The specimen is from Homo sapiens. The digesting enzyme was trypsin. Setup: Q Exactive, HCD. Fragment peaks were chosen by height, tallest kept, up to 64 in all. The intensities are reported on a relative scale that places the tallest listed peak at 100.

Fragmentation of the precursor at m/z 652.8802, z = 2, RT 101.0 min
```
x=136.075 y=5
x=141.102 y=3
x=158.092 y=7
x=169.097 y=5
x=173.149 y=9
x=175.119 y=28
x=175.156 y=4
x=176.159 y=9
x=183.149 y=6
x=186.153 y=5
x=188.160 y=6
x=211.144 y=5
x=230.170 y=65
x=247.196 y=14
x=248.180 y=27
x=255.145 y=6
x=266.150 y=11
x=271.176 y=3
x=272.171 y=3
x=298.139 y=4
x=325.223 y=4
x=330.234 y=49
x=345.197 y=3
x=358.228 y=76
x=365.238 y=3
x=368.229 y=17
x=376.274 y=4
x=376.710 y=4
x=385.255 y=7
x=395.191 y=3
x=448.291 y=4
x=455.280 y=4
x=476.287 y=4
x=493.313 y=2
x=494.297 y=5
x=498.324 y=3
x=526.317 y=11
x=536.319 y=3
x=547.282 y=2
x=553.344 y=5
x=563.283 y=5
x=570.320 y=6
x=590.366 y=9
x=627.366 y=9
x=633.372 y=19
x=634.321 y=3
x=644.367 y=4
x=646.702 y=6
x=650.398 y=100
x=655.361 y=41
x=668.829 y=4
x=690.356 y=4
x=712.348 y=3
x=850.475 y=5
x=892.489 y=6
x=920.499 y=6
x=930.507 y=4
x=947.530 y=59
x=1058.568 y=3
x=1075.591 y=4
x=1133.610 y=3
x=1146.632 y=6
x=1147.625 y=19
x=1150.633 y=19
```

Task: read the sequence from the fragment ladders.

Precursor record: m/z 652.8802 | charge 2+ | neutral mass 1303.746 Da.

Stepping through the y ions from the C-terminus, beginning from water plus a proton (19.018):
y1 175.119: +156.101 = R
y3 385.255: +210.136 = possibly L/I + P
y5 553.344: +168.089 = possibly A + P
y6 650.398: +97.054 = P
y8 850.475: +200.077 = possibly A + E
y9 947.530: +97.055 = P
MH+ - last y ion: 357.22 = Q with the terminal +229.16

From a start of one proton (1.007), the b ions read from the N-terminal end:
b1 358.228: +357.221 = Q with the terminal +229.16
b2 455.280: +97.052 = P
b3 526.317: +71.037 = A
b4 655.361: +129.044 = E
b? 920.499: +265.138 = a gap of unknown composition
From: last b ion; to: whole peptide (MH+ - H2O); difference: 366.24 = a gap of unknown composition

The steps fix [TMT6plex]-QPAEP<168.089><210.136>R, where a mass stands for residues that they leave open.

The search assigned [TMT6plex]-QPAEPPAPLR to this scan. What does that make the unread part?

168.089: PA, 168.090 by calculation
210.136: PL, 210.137 by calculation
Peptide mass: 1303.745 Da (calculated).

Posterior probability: 0.99
Peak assignments:
y1 175.12
y3 385.26
y5 553.34
y6 650.40
y8 850.48
y9 947.53
b1 358.23
b2 455.28
b3 526.32
b4 655.36
b7 920.50
y1-NH3 158.09
y2-NH3 271.18
y3-NH3 368.23
y5-NH3 536.32
y6-NH3 633.37
y9-NH3 930.51
a1 330.23
a3 498.32
a4 627.37
precursor-NH3²⁺ 644.37
internal PA-CO 141.10
internal PA 169.10
internal PL-CO 183.15
internal PL 211.14
internal PPA 266.15
internal PAE 298.14
internal PAEP 395.19
internal PPAPL 476.29
internal PAEPPA 563.28
tag ion 230.17